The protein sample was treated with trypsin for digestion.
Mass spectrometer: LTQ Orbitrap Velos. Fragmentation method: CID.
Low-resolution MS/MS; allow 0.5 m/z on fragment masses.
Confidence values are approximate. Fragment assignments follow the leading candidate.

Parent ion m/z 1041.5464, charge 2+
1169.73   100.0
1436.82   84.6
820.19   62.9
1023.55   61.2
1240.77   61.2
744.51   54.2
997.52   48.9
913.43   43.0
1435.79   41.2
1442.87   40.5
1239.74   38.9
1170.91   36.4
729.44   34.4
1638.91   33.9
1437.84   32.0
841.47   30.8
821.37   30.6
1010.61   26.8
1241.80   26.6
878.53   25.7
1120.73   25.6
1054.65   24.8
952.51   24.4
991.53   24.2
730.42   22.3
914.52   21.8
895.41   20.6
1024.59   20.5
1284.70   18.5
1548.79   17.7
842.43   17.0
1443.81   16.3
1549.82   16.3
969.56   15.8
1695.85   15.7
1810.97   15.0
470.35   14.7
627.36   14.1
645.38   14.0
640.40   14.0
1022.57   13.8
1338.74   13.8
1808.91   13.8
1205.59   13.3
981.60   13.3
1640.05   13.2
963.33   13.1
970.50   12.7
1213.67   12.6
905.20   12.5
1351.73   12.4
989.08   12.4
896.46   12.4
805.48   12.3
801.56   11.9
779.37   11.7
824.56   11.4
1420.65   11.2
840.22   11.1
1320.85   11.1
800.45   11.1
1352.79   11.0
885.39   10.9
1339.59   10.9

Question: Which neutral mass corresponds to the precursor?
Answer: 2081.078 Da, which is the difference m/z − 1.00728 multiplied by 2.

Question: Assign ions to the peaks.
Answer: 744.51 [y(6)], 1169.73 [y(11)], 1284.70 [y(12) +D], 1442.87 [y(14) +GT], 1638.91 [y(16) +PV], 820.19 [y(16)^2], 640.40 [b(7)], 913.43 [b(10) +GTD], 1010.61 [b(11) +P], 1338.74 [b(15)], 1435.79 [b(16) +P], 1548.79 [b(17) +L], 1810.97 [b(19) +YV], 1054.65 [y(10)-H2O], 895.41 [b(10)-H2O], 896.46 [b(10)-H2O isotope], 1170.91 [y(11) isotope], 1339.59 [b(15) isotope], 1443.81 [y(14) isotope], 1549.82 [b(17) isotope], 1640.05 [y(16) isotope]

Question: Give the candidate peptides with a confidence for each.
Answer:
1. GTGVEPVGTDPGTGLPLYVPR	0.99

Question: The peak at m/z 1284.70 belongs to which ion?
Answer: m/z 1284.70 corresponds to y(12), i.e. the last 12 residues (DPGTGLPLYVPR), charge 1+.

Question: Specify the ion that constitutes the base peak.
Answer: The peak at m/z 1169.73 belongs to y(11), i.e. the last 11 residues (PGTGLPLYVPR), charge 1+.

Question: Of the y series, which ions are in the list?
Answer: y6, y11, y12, y14 and y16.

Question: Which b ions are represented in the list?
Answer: b7, b10, b11, b15, b16, b17 and b19.